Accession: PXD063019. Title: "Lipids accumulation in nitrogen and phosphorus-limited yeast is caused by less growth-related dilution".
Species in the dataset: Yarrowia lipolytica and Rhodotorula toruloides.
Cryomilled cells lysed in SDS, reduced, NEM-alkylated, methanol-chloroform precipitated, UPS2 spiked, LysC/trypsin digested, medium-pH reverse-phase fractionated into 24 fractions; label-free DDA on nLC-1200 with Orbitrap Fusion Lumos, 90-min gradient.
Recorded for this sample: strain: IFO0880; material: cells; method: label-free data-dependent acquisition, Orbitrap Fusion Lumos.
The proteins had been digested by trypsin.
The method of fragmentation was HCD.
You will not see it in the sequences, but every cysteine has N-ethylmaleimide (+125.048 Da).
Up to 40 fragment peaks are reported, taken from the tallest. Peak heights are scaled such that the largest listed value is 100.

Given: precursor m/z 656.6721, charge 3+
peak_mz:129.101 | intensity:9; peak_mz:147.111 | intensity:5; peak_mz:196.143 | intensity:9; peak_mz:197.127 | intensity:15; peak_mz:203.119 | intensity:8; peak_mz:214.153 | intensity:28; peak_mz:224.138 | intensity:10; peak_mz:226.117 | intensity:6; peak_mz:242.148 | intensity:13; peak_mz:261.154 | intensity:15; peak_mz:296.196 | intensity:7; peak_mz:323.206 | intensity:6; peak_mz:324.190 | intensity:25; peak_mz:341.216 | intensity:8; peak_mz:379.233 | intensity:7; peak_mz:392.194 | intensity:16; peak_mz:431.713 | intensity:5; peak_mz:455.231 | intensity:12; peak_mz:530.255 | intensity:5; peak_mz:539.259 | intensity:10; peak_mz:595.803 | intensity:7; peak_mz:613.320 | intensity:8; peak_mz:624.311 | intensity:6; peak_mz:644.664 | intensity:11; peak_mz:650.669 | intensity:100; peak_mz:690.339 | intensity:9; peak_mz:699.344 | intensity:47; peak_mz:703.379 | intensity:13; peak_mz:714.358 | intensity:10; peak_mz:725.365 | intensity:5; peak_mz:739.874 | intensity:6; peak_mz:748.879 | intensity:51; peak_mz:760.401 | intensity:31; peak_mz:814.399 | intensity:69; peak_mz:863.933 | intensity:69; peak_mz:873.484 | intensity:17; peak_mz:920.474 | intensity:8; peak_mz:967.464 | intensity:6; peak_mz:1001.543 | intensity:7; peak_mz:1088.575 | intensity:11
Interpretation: QLVMVGDHSQLGPTIMNK (prob. 0.99)
Modifications: none; Error: -1.2 ppm; Bond coverage: 14 of 17; Neutral mass: 1966.994 Da; Stretches of unproven order: G6-D7, P13-I15
Peaks accounted for: p-H2O(3+) 650.669, y16(2+) 863.933, y15(2+) 814.399, y14(2+) 748.879, y13(2+) 699.344, y7 760.401, a2 214.153, b3-NH3 324.190, y8 873.484, y3 392.194, y2 261.154, b2 242.148, y6 703.379, b4-NH3 455.231, y10 1088.575, b2-H2O 224.138, b10-H2O(2+) 539.259, y1-H2O 129.101, y13-H2O(2+) 690.339, y11(2+) 613.320, b3 341.216, y17(2+) 920.474, b11-H2O(2+) 595.803, y9 1001.543, b12-H2O(2+) 624.311, b3-H2O 323.206, y14-H2O(2+) 739.874, b9 967.464, b7-H2O 725.365, b8-H2O(2+) 431.713, y1 147.111